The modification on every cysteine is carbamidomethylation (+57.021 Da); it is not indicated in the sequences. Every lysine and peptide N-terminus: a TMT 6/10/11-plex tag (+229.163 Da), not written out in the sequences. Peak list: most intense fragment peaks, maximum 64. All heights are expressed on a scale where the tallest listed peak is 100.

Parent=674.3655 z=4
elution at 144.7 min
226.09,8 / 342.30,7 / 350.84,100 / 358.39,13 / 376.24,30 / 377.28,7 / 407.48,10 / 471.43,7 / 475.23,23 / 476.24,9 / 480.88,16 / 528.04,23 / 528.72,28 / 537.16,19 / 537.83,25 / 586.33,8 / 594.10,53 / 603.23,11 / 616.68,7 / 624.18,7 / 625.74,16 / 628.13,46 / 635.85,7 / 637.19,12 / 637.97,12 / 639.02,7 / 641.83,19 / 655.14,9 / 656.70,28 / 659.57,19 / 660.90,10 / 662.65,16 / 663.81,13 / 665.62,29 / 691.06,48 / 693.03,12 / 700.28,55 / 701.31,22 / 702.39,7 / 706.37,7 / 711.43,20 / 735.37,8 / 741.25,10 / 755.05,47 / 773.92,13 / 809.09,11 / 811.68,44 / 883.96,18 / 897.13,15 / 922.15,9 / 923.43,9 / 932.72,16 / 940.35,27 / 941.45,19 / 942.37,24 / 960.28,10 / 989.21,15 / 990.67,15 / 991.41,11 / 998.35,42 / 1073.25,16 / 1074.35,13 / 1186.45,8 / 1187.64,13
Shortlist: {"IQDTGDTILSS[Phospho]PSSVALPQVK": 0.60, "IQDTGDTILSSPSS[Phospho]VALPQVK": 0.20, "IQDTGDTILSSPS[Phospho]SVALPQVK": 0.15}
Same sequence; the site is what is uncertain.
Protein match: Glucocorticoid receptor (Nr3c1, P06537)
Taxon: Mus musculus
Neutral mass: 2693.433 Da
Assigned peaks (best match): 376.24 y1, 475.23 y2, 603.23 y3, 700.28 y4, 350.84 y4++, 407.48 y5++, 628.13 y10++, 711.43 y11++, 755.05 y12++, 811.68 y13++, 471.43 b2, 960.28 b7, 1186.45 b9, 637.19 b10++, 998.35 b17++, 706.37 y12-H3PO4++, 942.37 b7-H2O, 377.28 y1 iso1, 476.24 y2 iso1, 701.31 y4 iso1

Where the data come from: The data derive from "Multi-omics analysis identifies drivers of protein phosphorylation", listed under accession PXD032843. Origin (species): Mus musculus. The sample: strain: Collaborative Cross strains (mixed in multiplex); material: liver; treatment: fasted 6 hours; extract: Fe-NTA phosphopeptide enrichment; multiplexed samples: male and female mice of 58 Collaborative Cross strains plus pooled reference. Peptides were generated by digestion with trypsin. The peptide ions were fragmented by CID. Fragment tolerance: 0.5 m/z.